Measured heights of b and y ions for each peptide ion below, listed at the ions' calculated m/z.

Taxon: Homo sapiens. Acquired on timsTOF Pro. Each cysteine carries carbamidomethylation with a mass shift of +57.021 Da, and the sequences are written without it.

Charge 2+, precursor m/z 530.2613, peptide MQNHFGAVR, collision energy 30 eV
add_peak(274.187, 92) y(2)
add_peak(402.246, 61) y(4)
add_peak(549.314, 70) y(5)
add_peak(658.277, 61) b(5)
add_peak(686.373, 100) y(6)
add_peak(786.335, 86) b(7)
add_peak(800.416, 75) y(7)
add_peak(885.404, 94) b(8)

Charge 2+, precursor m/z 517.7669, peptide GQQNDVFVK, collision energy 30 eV
add_peak(393.250, 47) y(3)
add_peak(492.318, 35) y(4)
add_peak(607.345, 100) y(5)
add_peak(721.388, 52) y(6)
add_peak(849.446, 22) y(7)

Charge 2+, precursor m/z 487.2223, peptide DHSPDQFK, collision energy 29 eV
add_peak(253.093, 87) b(2)
add_peak(294.181, 48) y(2)
add_peak(340.125, 60) b(3)
add_peak(537.267, 29) y(4)
add_peak(552.205, 29) b(5)
add_peak(634.320, 100) y(5)
add_peak(680.263, 54) b(6)
add_peak(721.352, 72) y(6)
add_peak(827.332, 38) b(7)

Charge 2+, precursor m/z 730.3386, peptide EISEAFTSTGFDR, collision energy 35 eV
add_peak(243.134, 100) b(2)
add_peak(290.146, 50) y(2)
add_peak(530.246, 73) b(5)
add_peak(595.283, 20) y(5)
add_peak(682.315, 17) y(6)
add_peak(778.362, 89) b(7)
add_peak(783.363, 61) y(7)
add_peak(930.432, 54) y(8)
add_peak(1001.469, 48) y(9)
add_peak(1130.511, 39) y(10)
add_peak(1217.543, 32) y(11)

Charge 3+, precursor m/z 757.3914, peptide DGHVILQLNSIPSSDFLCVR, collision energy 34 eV
add_peak(382.208, 65) b(7)++
add_peak(434.218, 53) y(3)
add_peak(438.751, 52) b(8)++
add_peak(495.772, 100) b(9)++
add_peak(522.267, 44) b(5)
add_peak(539.288, 61) b(10)++
add_peak(540.761, 58) y(9)++
add_peak(547.302, 28) y(4)
add_peak(635.351, 34) b(6)
add_peak(644.356, 34) b(12)++
add_peak(694.370, 37) y(5)
add_peak(763.410, 42) b(7)
add_peak(809.397, 37) y(6)
add_peak(876.494, 21) b(8)
add_peak(896.429, 34) y(7)
add_peak(983.461, 46) y(8)
add_peak(990.537, 56) b(9)
add_peak(1048.528, 32) b(19)++
add_peak(1077.569, 52) b(10)
add_peak(1080.514, 78) y(9)
add_peak(1190.653, 33) b(11)
add_peak(1280.630, 44) y(11)
add_peak(1394.673, 18) y(12)

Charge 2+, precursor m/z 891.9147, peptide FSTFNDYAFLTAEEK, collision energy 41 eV
add_peak(276.155, 55) y(2)
add_peak(336.155, 54) b(3)
add_peak(476.235, 61) y(4)
add_peak(577.283, 100) y(5)
add_peak(690.367, 31) y(6)
add_peak(712.294, 34) b(6)
add_peak(837.435, 35) y(7)
add_peak(875.357, 21) b(7)
add_peak(908.472, 42) y(8)
add_peak(946.394, 28) b(8)
add_peak(1071.536, 40) y(9)
add_peak(1186.563, 41) y(10)
add_peak(1300.606, 11) y(11)
add_peak(1447.674, 25) y(12)

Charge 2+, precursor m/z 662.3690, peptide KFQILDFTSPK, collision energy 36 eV
add_peak(331.198, 86) y(3)
add_peak(404.229, 42) b(3)
add_peak(432.245, 100) y(4)
add_peak(517.313, 76) b(4)
add_peak(579.314, 37) y(5)
add_peak(630.397, 47) b(5)
add_peak(694.341, 30) y(6)
add_peak(745.424, 45) b(6)
add_peak(807.425, 60) y(7)
add_peak(920.509, 41) y(8)
add_peak(993.540, 12) b(8)
add_peak(1048.567, 53) y(9)
add_peak(1080.572, 57) b(9)
add_peak(1195.636, 85) y(10)

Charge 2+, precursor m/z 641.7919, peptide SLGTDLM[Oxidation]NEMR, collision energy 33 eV
add_peak(474.219, 59) b(5)
add_peak(549.245, 61) y(4)
add_peak(809.364, 61) y(6)
add_peak(924.391, 95) y(7)
add_peak(1025.439, 39) y(8)
add_peak(1082.460, 100) y(9)

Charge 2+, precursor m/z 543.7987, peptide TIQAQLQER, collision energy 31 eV
add_peak(304.162, 18) y(2)
add_peak(414.235, 33) b(4)
add_peak(432.220, 28) y(3)
add_peak(542.293, 18) b(5)
add_peak(545.304, 29) y(4)
add_peak(673.363, 18) y(5)
add_peak(744.400, 100) y(6)
add_peak(872.458, 40) y(7)
add_peak(912.479, 16) b(8)

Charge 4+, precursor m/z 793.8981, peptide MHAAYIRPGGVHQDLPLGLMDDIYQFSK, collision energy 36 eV
add_peak(381.213, 53) y(3)
add_peak(508.240, 91) y(8)++
add_peak(573.760, 48) y(9)++
add_peak(574.244, 39) b(5)
add_peak(672.335, 8) y(5)
add_peak(763.882, 38) y(13)++
add_peak(767.373, 78) b(14)++
add_peak(785.419, 45) y(6)
add_peak(823.915, 58) b(15)++
add_peak(900.446, 39) y(7)
add_peak(957.494, 64) b(18)++
add_peak(1014.036, 100) b(19)++
add_peak(1015.473, 15) y(8)
add_peak(1146.514, 25) y(9)
add_peak(1194.583, 82) b(22)++
add_peak(1259.598, 26) y(10)
add_peak(1316.619, 31) y(11)
add_peak(1429.703, 46) y(12)

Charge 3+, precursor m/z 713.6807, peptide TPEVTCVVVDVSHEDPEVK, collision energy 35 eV
add_peak(199.108, 44) b(2)
add_peak(246.181, 40) y(2)
add_peak(328.150, 53) b(3)
add_peak(375.224, 25) y(3)
add_peak(427.206, 57) y(7)++
add_peak(427.219, 39) b(4)
add_peak(470.722, 45) y(8)++
add_peak(472.277, 87) y(4)
add_peak(520.256, 63) y(9)++
add_peak(528.266, 55) b(5)
add_peak(577.770, 78) y(10)++
add_peak(587.304, 29) y(5)
add_peak(627.304, 38) y(11)++
add_peak(676.838, 4) y(12)++
add_peak(688.297, 26) b(6)
add_peak(712.348, 53) b(13)++
add_peak(716.346, 51) y(6)
add_peak(726.372, 48) y(13)++
add_peak(776.869, 64) b(14)++
add_peak(787.365, 26) b(7)
add_peak(806.388, 39) y(14)++
add_peak(834.383, 50) b(15)++
add_peak(853.405, 67) y(7)
add_peak(856.912, 48) y(15)++
add_peak(882.909, 37) b(16)++
add_peak(886.434, 62) b(8)
add_peak(906.446, 84) y(16)++
add_peak(940.437, 100) y(8)
add_peak(947.430, 54) b(17)++
add_peak(970.967, 35) y(17)++
add_peak(985.502, 32) b(9)
add_peak(996.965, 57) b(18)++
add_peak(1019.494, 72) y(18)++
add_peak(1039.505, 27) y(9)
add_peak(1100.529, 44) b(10)
add_peak(1154.532, 51) y(10)
add_peak(1199.598, 22) b(11)
add_peak(1253.601, 51) y(11)
add_peak(1352.669, 4) y(12)
add_peak(1451.738, 26) y(13)

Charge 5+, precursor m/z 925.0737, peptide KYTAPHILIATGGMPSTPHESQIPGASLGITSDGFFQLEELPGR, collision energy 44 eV
add_peak(329.193, 38) y(3)
add_peak(442.277, 50) y(4)
add_peak(462.769, 84) b(8)++
add_peak(464.250, 61) b(4)
add_peak(554.829, 100) b(10)++
add_peak(561.303, 62) b(5)
add_peak(571.320, 53) y(5)
add_peak(605.353, 74) b(11)++
add_peak(662.375, 79) b(13)++
add_peak(698.362, 73) b(6)
add_peak(700.362, 73) y(6)
add_peak(813.446, 65) y(7)
add_peak(924.530, 33) b(8)
add_peak(941.505, 80) y(8)
add_peak(1037.614, 75) b(9)
add_peak(1088.573, 27) y(9)
add_peak(1096.055, 81) y(21)++
add_peak(1108.651, 47) b(10)
add_peak(1159.583, 42) b(22)++
add_peak(1216.126, 44) b(23)++
add_peak(1216.626, 82) y(23)++
add_peak(1235.642, 63) y(10)
add_peak(1407.690, 48) y(12)
add_peak(1595.770, 66) y(14)

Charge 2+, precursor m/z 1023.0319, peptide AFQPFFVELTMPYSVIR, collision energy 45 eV
add_peak(219.113, 86) b(2)
add_peak(347.171, 68) b(3)
add_peak(387.271, 97) y(3)
add_peak(591.293, 90) b(5)
add_peak(637.367, 69) y(5)
add_peak(734.420, 54) y(6)
add_peak(738.361, 100) b(6)
add_peak(837.429, 98) b(7)
add_peak(865.460, 84) y(7)
add_peak(966.472, 10) b(8)
add_peak(966.508, 26) y(8)
add_peak(1079.556, 19) b(9)
add_peak(1079.592, 90) y(9)
add_peak(1208.634, 90) y(10)
add_peak(1307.703, 45) y(11)
add_peak(1311.644, 49) b(11)
add_peak(1698.892, 35) y(14)